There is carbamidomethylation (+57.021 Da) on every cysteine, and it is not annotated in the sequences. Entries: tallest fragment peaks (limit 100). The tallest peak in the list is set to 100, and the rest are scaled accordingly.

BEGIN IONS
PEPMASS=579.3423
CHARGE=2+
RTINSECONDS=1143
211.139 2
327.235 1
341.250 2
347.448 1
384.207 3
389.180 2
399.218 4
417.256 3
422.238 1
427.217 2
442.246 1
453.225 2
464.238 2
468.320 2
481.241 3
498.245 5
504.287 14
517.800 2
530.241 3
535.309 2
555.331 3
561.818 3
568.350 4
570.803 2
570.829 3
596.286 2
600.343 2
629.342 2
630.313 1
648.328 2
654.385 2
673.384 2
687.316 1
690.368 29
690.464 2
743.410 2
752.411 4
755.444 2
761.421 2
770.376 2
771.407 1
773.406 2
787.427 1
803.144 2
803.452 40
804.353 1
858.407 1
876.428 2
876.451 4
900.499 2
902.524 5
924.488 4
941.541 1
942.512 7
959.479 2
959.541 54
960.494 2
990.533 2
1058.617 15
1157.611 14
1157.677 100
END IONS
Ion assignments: 417.26 = y3, 468.32 = b5, 504.29 = y4, 570.83 = prec-NH3++, 654.39 = b6, 690.37 = y5, 803.45 = y6, 902.52 = y7, 941.54 = y8-H2O, 942.51 = y8-NH3, 959.54 = y8, 1058.62 = y9, 1157.68 = prec
Proposed peptide: VVGVLWSNKR
Match probability: 99%
Elemental formula: C53H88N16O13; Calculated mass: 1156.6717 Da; Mass error: -1.4 ppm; Share of listed intensity explained: 70%; Bond coverage: 7 of 9; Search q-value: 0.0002; Neutral mass: 1156.670 Da; Stretches of unproven order: N8-R10

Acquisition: This sample is of Nicotiana benthamiana origin. Experimental condition: material: leaf; treatment: TurboID-EYFP-p14 (bait); extract: streptavidin enrichment of biotinylated proteins; dose: 200 µM biotin; time: 40 h post-infiltration plus 6 h biotin; method: timsTOF Pro 2, DDA. Proteins were subjected to digestion with trypsin.